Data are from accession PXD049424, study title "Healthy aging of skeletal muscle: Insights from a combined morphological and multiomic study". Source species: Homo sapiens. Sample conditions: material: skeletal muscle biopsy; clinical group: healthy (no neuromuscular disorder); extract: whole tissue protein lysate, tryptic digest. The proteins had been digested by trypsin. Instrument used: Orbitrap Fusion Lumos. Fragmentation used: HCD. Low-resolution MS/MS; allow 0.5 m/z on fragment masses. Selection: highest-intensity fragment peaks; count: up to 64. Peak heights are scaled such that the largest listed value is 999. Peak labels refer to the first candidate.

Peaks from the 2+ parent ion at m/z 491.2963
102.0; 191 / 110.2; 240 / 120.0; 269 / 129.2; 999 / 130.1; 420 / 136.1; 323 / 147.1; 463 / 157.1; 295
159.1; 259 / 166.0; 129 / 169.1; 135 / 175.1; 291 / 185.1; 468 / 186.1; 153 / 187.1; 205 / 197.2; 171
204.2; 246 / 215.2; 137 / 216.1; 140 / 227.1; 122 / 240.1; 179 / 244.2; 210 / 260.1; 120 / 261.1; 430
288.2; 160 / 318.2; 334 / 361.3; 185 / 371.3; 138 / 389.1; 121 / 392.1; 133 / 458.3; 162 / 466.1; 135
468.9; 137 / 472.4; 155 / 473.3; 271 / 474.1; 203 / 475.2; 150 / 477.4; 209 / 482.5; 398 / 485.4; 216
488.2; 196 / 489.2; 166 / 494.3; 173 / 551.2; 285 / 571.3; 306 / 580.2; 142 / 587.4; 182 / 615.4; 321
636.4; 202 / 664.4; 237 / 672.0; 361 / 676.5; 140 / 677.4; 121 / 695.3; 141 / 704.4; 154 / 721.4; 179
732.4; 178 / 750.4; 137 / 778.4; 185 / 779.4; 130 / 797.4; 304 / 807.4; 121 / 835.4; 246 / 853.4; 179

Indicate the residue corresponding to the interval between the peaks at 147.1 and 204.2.
The residue matching the gap of 57.1 is glycine (G), residue mass 57.0.

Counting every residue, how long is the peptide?
Residue count: 10.

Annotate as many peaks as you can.
129.2 y1-H2O, 147.1 y1, 157.1 a1, 185.1 b1, 187.1 y2-NH3, 204.2 y2, 216.1 y5²⁺, 244.2 y3-NH3, 261.1 y3, 318.2 y4, 482.5 p-H2O²⁺, 488.2 y6, 494.3 b4, 587.4 y7, 664.4 b6, 704.4 b7-NH3, 721.4 b7, 778.4 b8, 797.4 y9, 835.4 b9

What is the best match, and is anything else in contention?
  [Formyl]-RPIVGLGGGK (0.85)
  anything else (0.15)

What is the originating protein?
Four and a half LIM domains protein 3 (FHL3, Q13643), residues 226 to 235.

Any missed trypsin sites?
Zero.

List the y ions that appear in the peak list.
y1, y2, y3, y4, y5, y6, y7 and y9.